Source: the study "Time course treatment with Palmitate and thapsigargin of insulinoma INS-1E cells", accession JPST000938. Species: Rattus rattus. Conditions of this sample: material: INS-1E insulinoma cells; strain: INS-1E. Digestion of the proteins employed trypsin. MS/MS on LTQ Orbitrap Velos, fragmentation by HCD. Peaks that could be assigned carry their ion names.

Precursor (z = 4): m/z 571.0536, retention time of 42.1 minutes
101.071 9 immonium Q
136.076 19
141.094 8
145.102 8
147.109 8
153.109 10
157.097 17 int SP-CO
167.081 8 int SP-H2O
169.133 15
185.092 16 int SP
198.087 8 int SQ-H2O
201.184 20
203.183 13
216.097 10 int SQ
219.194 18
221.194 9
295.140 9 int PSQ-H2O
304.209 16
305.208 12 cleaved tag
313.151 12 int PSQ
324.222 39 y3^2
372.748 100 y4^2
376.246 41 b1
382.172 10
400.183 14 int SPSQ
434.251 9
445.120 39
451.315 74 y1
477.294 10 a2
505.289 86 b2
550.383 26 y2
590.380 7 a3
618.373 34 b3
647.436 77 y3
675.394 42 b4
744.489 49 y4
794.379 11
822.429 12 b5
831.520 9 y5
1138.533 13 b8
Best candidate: [iTRAQ8plex]-AELGM[Oxidation]NDSPSQSPPVK[iTRAQ8plex] - firm, 99%
Calculated monoisotopic mass: 2280.1881 Da; Error: -1.2 ppm; Backbone bonds with an ion: 11 of 15; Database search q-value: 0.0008; Source protein: Propionate--CoA ligase (Acss2, A0A8I6GJ11); Precursor neutral mass: 2280.185 Da; Residues the ladder does not order: N6-S8, P9-Q11